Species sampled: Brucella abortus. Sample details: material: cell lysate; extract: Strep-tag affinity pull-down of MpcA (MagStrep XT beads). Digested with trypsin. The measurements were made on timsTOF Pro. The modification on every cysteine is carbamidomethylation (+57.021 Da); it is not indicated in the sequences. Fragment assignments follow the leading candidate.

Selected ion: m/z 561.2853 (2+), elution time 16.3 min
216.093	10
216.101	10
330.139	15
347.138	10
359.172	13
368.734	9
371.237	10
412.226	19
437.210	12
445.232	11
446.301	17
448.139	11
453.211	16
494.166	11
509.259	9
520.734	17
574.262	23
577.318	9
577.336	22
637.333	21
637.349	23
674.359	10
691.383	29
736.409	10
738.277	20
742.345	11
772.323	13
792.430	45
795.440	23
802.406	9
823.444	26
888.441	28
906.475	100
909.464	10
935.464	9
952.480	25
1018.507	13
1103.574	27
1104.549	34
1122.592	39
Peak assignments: 446.301 y4 | 577.336 y5 | 691.383 y6 | 792.430 y7 | 906.475 y8 | 216.101 b2 | 330.139 b3 | 888.441 b8 | 674.359 y6-17 | 445.232 y8-17^2+ | 509.259 y9-17^2+ | 772.323 b7-17 | 347.138 internal-TNM
Leading candidate: SQNTNMLVSK
Confidence: 0.99
Next best: none close
Modifications: none
Elemental formula: C45H80N14O17S
Precursor error: +1.2 ppm
Matched intensity: 41%
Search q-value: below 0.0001
Protein's organism: Brucella abortus
Neutral mass: 1120.556 Da